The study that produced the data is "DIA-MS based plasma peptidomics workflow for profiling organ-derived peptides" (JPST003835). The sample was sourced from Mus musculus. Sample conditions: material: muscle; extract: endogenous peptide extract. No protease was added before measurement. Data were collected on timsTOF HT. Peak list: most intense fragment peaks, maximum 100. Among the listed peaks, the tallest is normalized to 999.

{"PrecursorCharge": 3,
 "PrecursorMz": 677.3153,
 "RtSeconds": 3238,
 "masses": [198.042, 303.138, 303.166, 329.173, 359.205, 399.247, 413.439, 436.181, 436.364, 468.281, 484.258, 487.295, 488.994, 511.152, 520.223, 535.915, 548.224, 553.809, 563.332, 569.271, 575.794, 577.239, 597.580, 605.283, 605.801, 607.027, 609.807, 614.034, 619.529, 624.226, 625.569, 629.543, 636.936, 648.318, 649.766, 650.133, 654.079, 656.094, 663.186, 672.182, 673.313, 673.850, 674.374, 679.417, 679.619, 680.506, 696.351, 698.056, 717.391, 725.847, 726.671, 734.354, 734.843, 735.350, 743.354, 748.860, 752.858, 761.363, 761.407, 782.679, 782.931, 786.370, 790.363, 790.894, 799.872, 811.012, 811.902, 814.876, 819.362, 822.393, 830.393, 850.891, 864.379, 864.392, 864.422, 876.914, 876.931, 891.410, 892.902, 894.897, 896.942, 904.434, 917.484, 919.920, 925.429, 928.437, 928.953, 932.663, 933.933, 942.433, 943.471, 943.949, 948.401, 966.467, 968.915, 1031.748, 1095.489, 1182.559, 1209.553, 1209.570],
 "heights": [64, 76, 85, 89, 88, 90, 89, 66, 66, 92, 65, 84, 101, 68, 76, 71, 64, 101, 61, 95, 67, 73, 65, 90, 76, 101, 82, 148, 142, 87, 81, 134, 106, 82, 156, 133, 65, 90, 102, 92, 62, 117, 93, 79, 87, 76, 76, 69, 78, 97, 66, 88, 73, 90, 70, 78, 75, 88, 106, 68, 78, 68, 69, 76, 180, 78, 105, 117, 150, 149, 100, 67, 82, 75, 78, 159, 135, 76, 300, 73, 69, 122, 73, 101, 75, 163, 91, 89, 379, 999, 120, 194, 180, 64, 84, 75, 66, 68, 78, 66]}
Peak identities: 303.17 y3 +GVQ, 822.39 y7, 819.36 b7, 948.40 b8 +E, 1095.49 b9 +F, 734.35 b12^2 +LKM, 799.87 b13^2 +M, 864.39 b14^2 +E, 892.90 b15^2 +G, 942.43 b16^2 +V, 725.85 b12-NH3^2, 933.93 b16-NH3^2, 520.22 int. KMME
Candidate: DGRIDFDEFLKMMEGVQ
Reliability: 99%
Next best: -
Chemical formula: C88H136N22O29S2; Theoretical neutral mass: 2028.9285 Da; Precursor mass error: -2.2 ppm; Share of listed intensity explained: 27%; Bonds covered: 9 of 16; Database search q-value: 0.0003; Measured neutral mass: 2028.924 Da; Order not fixed by the main ion series: D1-D7, K11-M12